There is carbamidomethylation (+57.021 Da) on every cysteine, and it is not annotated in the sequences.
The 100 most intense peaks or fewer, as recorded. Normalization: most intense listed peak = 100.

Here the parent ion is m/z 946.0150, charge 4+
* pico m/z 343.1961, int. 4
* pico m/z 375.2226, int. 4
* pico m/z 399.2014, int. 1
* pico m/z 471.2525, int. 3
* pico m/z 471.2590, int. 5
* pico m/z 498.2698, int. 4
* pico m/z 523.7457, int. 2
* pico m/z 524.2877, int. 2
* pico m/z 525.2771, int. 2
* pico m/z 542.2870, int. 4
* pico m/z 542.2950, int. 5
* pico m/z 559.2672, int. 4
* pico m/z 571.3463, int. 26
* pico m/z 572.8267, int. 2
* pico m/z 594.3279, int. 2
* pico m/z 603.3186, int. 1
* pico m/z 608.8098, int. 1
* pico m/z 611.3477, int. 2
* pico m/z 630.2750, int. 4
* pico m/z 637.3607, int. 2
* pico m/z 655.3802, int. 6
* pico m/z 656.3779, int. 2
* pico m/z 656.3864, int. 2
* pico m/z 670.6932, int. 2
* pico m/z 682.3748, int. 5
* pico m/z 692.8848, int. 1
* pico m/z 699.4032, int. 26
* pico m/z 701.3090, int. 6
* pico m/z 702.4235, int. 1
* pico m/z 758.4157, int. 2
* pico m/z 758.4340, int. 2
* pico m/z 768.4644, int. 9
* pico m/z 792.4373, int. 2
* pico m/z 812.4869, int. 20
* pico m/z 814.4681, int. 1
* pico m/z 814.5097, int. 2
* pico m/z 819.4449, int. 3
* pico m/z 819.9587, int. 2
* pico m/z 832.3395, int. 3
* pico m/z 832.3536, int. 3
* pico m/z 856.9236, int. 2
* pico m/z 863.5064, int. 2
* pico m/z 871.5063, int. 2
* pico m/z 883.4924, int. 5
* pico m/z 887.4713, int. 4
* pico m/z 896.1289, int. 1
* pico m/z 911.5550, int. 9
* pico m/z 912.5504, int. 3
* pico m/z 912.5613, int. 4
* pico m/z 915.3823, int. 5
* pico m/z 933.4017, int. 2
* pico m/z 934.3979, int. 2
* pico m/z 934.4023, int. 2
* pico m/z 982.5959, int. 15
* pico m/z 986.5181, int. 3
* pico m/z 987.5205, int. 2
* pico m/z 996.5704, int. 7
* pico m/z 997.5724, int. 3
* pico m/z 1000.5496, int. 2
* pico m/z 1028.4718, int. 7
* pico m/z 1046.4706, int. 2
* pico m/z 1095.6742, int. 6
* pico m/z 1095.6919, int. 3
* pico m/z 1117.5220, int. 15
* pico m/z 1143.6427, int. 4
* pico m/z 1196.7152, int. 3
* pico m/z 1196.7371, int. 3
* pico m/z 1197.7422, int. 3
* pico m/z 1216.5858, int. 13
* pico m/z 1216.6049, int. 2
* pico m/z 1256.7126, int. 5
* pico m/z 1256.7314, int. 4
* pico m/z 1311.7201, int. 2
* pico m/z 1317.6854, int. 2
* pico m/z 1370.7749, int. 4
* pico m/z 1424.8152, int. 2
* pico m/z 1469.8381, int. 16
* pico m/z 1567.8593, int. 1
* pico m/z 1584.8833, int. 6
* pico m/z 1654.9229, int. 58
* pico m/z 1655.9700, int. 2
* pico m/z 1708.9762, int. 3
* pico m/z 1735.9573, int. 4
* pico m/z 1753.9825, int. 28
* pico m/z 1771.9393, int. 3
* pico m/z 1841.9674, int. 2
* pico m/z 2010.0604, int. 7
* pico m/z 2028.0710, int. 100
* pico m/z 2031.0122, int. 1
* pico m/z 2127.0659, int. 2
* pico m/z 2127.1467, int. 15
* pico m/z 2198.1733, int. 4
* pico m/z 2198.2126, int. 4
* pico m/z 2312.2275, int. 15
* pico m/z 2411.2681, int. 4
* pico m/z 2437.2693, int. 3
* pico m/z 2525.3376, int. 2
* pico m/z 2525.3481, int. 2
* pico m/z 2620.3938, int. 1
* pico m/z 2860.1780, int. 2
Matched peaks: 2028.0710 [y20] | 1654.9229 [b16] | 1753.9825 [b17] | 699.4032 [y6] | 571.3463 [y5] | 812.4869 [y7] | 1469.8381 [b14] | 2312.2275 [y23] | 982.5959 [y9] | 2127.1467 [y21] | 768.4644 [b8] | 911.5550 [y8] | 2010.0604 [y20-H2O] | 996.5704 [b10] | 1584.8833 [y15] | 1095.6742 [y10] | 655.3802 [b7] | 471.2590 [b5] | 542.2950 [b6] | 682.3748 [y6-NH3] | 883.4924 [b9] | 912.5613 [y8 M+1] | 375.2226 [y3] | 1370.7749 [b13] | 1735.9573 [b17-H2O] | 1256.7314 [b12] | 2198.1733 [y22] | 1143.6427 [b11] | 2411.2681 [y24] | 343.1961 [b4] | 997.5724 [b10 M+1] | 912.5504 [y8 M+1] | 2437.2693 [b25-NH3] | 1196.7152 [y11] | 656.3864 [b7 M+1] | 2525.3376 [y25] | 1841.9674 [y18-H2O] | 656.3779 [b7 M+1] | 525.2771 [b6-NH3] | 637.3607 [b7-H2O] | 524.2877 [b6-H2O] | 399.2014 [internal-NVNA] | 1567.8593 [y15-NH3] | 2620.3938 [y26-H2O]
Call: SAIAQALLDLFLNVNAVPASSTGEAMTLAVLQPVLDK (prob. 99%)
Elemental formula: C169H282N42O53S; Calculated monoisotopic mass: 3780.0383 Da; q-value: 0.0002; Protein match: Uncharacterized protein (A0A6M4B9K2); Position in protein: 357-393

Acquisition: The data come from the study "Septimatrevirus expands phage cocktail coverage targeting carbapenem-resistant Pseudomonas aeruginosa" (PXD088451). Digestion protease: trypsin. The experiment used timsTOF HT as its mass spectrometer.